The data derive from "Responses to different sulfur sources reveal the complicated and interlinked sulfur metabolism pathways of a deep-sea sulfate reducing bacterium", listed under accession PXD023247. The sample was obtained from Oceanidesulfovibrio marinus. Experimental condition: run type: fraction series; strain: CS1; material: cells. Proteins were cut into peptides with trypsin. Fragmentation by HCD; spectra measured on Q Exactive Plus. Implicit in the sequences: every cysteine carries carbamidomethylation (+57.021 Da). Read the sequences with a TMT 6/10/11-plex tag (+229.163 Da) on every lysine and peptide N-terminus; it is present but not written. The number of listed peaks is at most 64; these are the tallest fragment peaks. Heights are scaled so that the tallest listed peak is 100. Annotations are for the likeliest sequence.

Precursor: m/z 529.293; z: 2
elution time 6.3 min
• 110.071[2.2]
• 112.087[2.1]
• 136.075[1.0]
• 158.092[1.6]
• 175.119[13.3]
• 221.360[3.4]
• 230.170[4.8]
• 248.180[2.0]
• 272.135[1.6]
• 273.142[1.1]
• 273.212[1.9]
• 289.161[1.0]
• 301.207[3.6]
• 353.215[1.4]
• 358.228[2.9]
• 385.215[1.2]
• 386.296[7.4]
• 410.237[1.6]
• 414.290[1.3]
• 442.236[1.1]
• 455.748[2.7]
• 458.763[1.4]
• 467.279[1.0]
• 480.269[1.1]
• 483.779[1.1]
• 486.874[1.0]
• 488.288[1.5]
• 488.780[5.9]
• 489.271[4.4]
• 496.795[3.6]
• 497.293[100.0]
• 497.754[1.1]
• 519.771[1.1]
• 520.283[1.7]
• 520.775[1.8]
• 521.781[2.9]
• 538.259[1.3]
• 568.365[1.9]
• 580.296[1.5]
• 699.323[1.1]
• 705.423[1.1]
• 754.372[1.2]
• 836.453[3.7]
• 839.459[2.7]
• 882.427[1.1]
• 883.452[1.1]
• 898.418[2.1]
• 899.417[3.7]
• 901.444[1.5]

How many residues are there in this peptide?
7 residues.

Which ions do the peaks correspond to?
110.071 = imm. H | 112.087 = imm. R-NH3 | 158.092 = y1-NH3+ | 175.119 = y1+ | 230.170 = intact tag | 272.135 = y2-NH3+ | 273.212 = a1+ | 289.161 = y2+ | 301.207 = b1+ | 385.215 = b5++ | 386.296 = a2+ | 414.290 = b2+ | 442.236 = b6++ | 497.293 = precursor-CH4SO++ | 520.283 = precursor-H2O++ | 520.775 = precursor-NH3++ | 568.365 = b4-CH4SO+ | 580.296 = y5-CH4SO+ | 705.423 = b5-CH4SO+

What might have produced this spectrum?
AIM[+15.9949]AHNR
ID confidence: 95%

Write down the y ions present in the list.
y1 and y2.

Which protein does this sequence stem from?
Ferritin (DQK91_03035, A0A6P1ZJD0), residues 49 to 55.

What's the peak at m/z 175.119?
m/z 175.119 corresponds to y1+, i.e. the last residue (R), charge 1+.

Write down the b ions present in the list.
b1, b2, b5 and b6.